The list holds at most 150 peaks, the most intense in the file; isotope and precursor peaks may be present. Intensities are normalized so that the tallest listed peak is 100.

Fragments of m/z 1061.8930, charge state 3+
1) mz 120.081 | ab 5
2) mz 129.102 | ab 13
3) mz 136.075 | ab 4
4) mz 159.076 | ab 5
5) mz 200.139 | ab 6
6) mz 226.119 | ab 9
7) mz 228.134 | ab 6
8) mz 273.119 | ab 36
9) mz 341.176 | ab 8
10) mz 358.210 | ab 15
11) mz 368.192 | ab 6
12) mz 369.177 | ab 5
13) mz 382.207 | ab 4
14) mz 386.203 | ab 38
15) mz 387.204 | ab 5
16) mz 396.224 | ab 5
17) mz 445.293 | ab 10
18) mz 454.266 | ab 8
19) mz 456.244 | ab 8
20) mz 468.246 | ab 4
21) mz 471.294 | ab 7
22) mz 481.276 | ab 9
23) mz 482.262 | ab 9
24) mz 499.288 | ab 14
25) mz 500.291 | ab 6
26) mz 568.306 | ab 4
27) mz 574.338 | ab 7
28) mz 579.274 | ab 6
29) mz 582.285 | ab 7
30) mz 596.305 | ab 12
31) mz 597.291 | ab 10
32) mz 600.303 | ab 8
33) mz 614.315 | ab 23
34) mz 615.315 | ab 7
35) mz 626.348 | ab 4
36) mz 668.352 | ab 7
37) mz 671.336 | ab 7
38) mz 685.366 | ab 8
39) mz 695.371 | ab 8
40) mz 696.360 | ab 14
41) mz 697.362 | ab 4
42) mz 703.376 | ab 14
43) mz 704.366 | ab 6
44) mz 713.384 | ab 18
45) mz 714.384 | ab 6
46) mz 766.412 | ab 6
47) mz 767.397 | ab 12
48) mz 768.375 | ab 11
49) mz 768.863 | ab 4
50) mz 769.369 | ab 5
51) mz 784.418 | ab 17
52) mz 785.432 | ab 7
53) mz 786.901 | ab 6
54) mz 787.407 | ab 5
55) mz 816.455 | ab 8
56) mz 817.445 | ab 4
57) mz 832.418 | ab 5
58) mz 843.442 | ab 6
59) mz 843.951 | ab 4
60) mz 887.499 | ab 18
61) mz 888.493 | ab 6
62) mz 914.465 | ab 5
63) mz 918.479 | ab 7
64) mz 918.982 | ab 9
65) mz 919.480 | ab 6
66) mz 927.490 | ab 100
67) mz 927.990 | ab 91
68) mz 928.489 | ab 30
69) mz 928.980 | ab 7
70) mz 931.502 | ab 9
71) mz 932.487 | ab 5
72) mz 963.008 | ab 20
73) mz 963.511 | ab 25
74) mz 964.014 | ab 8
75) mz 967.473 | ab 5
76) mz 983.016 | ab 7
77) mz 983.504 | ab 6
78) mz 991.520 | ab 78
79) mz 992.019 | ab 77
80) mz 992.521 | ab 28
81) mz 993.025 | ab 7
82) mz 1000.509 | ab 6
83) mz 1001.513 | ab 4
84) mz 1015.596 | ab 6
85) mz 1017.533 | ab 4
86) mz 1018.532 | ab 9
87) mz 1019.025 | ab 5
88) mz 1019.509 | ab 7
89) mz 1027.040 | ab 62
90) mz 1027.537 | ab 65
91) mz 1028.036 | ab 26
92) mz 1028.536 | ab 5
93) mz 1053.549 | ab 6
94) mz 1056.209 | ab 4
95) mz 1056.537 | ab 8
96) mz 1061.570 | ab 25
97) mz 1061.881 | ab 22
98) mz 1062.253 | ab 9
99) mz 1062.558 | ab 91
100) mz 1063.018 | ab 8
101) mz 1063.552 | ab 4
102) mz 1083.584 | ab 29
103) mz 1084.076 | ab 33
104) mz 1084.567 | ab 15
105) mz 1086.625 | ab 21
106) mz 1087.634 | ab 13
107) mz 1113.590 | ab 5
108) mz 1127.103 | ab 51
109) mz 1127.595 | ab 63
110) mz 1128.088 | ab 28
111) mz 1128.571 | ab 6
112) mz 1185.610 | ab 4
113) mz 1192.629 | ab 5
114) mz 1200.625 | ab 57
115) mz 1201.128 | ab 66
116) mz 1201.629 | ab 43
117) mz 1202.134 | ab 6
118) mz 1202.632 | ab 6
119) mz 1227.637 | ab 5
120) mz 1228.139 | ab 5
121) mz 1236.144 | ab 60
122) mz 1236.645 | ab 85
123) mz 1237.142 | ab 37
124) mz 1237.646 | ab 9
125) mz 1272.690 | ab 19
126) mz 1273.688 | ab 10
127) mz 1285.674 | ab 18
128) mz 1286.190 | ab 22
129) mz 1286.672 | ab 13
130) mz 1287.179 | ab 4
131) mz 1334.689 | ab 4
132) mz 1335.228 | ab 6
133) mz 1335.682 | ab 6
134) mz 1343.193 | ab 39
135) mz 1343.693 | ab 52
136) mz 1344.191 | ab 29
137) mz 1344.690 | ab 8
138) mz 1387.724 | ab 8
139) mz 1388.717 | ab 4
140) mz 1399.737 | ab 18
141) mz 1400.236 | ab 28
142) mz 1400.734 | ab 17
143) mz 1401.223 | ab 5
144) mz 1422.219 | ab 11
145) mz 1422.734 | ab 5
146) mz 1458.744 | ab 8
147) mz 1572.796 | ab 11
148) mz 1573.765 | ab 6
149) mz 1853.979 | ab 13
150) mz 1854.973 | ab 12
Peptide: SANLLDVAFSLAGAPALNADADAKAIEEARAK (99%)
Molecular formula: C138H227N39O47
Error: +0.0 ppm
Protein's organism: Akkermansia muciniphila
Neutral mass: 3182.657 Da
Assigned peaks: 120.08 imm(F); 129.10 y_1-H2O; 159.08 b_2; 200.14 y_2-H2O; 226.12 internal GAP; 228.13 internal NL; 273.12 b_3; 358.21 a_4; 368.19 b_4-H2O; 369.18 b_4-NH3; 386.20 b_4; 387.20 b_4 M+1; 396.22 internal PALN; 445.29 y_4; 456.24 internal NLLD; 471.29 a_5; 481.28 b_5-H2O; 482.26 b_5-NH3; 499.29 b_5; 500.29 b_5 M+1; 574.34 y_5; 582.29 internal PALNAD; 596.31 b_6-H2O; 597.29 b_6-NH3; 614.32 b_6; 615.32 b_6 M+1; 685.37 y_6-H2O; 695.37 b_7-H2O; 696.36 b_7-NH3; 697.36 b_7-NH3 M+1; 703.38 y_6; 713.38 b_7; 714.38 b_7 M+1; 766.41 b_8-H2O; 767.40 b_8-NH3; 784.42 b_8; 786.90 y_15^2; 787.41 y_15^2 M+1; 816.46 y_7; 843.44 y_16^2; 843.95 y_16^2 M+1; 887.50 y_8; 914.47 b_9-NH3; 918.48 y_18-H2O^2; 918.98 y_18-NH3^2; 919.48 y_18-NH3^2 M+1; 927.49 y_18^2; 927.99 y_18^2 M+1; 928.49 y_18^2 M+2; 931.50 b_9; 963.01 y_19^2; 963.51 y_19^2 M+1; 964.01 y_19^2 M+2; 983.02 y_20-NH3^2; 991.52 y_20^2; 992.02 y_20^2 M+1; 992.52 y_20^2 M+2; 993.03 y_20^2 M+3; 1000.51 b_10-H2O; 1001.51 b_10-H2O M+1; 1015.60 y_9; 1018.53 b_10; 1027.04 y_21^2; 1027.54 y_21^2 M+1; 1028.04 y_21^2 M+2; 1028.54 y_21^2 M+3; 1056.21 prec-NH3^3; 1056.54 prec-NH3^3 M+1; 1083.58 y_22^2; 1084.08 y_22^2 M+1; 1086.63 y_10; 1087.63 y_10 M+1; 1113.59 b_11-H2O; 1127.10 y_23^2; 1127.60 y_23^2 M+1; 1128.09 y_23^2 M+2; 1185.61 b_12-NH3; 1200.63 y_24^2; 1201.13 y_24^2 M+1; 1201.63 y_24^2 M+2; 1202.13 y_24^2 M+3; 1236.14 y_25^2; 1236.65 y_25^2 M+1; 1237.14 y_25^2 M+2; 1237.65 y_25^2 M+3; 1272.69 y_12; 1273.69 y_12 M+1; 1285.67 y_26^2; 1334.69 y_27-NH3^2; 1343.19 y_27^2; 1343.69 y_27^2 M+1; 1344.19 y_27^2 M+2; 1344.69 y_27^2 M+3; 1387.72 y_13; 1388.72 y_13 M+1; 1399.74 y_28^2; 1400.24 y_28^2 M+1; 1400.73 y_28^2 M+2; 1458.74 y_14; 1572.80 y_15; 1853.98 y_18; 1854.97 y_18 M+1

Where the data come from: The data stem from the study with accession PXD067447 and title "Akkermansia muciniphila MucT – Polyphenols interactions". The material is from Akkermansia muciniphila ATCC BAA-835. The digestion used trypsin. Fragment spectra were generated by HCD and measured on Orbitrap Exploris 480.